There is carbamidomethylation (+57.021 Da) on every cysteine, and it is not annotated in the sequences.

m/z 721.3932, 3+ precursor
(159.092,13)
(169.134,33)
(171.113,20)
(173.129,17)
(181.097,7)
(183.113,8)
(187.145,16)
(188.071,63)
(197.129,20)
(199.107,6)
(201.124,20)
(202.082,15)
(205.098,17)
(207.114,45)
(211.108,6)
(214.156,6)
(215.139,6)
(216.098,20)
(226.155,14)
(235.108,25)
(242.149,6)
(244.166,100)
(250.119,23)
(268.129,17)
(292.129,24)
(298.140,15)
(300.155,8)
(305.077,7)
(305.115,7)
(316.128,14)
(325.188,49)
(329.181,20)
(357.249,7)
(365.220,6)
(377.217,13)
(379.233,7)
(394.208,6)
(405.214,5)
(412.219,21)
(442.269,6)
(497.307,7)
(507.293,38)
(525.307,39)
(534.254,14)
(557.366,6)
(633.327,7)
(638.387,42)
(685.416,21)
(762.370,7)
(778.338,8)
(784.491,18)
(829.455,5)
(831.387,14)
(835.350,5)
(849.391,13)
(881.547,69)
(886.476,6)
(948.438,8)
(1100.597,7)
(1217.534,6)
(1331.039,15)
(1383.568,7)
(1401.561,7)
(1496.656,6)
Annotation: 207.114 -> a2; 226.155 -> y2-H2O; 235.108 -> b2; 242.149 -> AGL internal; 244.166 -> y2; 292.129 -> b3; 300.155 -> GLE internal; 325.188 -> PVQ internal; 329.181 -> QSL internal; 357.249 -> y3; 377.217 -> a4; 405.214 -> b4; 412.219 -> PVQS internal; 442.269 -> QSLI internal; 525.307 -> PVQSL internal; 534.254 -> b5; 557.366 -> y5; 633.327 -> b6; 638.387 -> PVQSLI internal; 685.416 -> y6; 762.370 -> b7; 784.491 -> y7; 831.387 -> b8-H2O; 849.391 -> b8; 881.547 -> y8
Peptide candidates:
1. YAGLEVESPTSFPVQSLIPK, strong
Mods: none
Chemical formula: C100H156N22O31
Precursor mass error: +12.5 ppm
Matched intensity: 53%
Backbone bonds with an ion: 13 of 19
Protein match: Homoserine dehydrogenase (SMACR_06351, A0A8S8ZYU5)
Residues: 236-255
Species: Sordaria macrospora
Precursor neutral mass: 2161.158 Da

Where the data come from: The specimen is from Sordaria macrospora. Sample conditions: genotype: wild type; medium: SWG medium. The digesting enzyme was trypsin. Instrument used: Q Exactive HF. Fragmentation used: HCD.